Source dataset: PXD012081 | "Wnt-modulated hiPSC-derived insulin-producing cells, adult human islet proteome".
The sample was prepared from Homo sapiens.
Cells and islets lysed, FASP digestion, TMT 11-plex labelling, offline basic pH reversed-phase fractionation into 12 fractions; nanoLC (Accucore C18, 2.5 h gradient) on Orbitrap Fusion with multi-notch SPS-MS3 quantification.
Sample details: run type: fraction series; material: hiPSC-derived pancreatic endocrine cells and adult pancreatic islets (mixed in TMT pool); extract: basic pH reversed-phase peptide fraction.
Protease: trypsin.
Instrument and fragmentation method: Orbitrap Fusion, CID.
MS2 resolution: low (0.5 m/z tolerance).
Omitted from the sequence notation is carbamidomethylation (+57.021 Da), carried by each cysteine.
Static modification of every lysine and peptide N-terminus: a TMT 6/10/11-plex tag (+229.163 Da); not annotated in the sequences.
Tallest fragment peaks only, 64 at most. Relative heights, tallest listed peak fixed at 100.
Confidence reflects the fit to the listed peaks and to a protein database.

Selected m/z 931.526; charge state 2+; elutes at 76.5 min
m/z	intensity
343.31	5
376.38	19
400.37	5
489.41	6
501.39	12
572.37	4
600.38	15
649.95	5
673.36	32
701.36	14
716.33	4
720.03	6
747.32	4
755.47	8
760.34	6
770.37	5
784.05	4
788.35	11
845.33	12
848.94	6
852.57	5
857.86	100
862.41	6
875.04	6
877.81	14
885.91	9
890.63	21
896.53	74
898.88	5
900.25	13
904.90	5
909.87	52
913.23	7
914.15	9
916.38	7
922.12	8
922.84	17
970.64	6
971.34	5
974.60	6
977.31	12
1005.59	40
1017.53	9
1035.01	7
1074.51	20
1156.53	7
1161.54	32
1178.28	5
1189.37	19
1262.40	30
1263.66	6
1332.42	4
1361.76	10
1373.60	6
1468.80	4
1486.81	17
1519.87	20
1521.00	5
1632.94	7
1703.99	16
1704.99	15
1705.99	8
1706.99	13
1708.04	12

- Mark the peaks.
  857.86,y6+
1005.59,b8+
1161.54,y9+
673.36,y4+
1262.40,y10+
1074.51,y8+
1519.87,y13+
376.38,y1+
1189.37,b10+
922.84,parent-H2O++
1486.81,b13+
600.38,b4+
701.36,b5+
501.39,b3+
845.33,b7+
788.35,b6+
1361.76,y11+
1017.53,y7+
489.41,y2+
1373.60,b12+
343.31,b1+
1521.00,y13+ M+1
770.37,b6-H2O+
400.37,b2+
572.37,a4+
1468.80,b13-H2O+

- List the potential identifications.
  IGTVTSGCPSPSLK, probability 0.99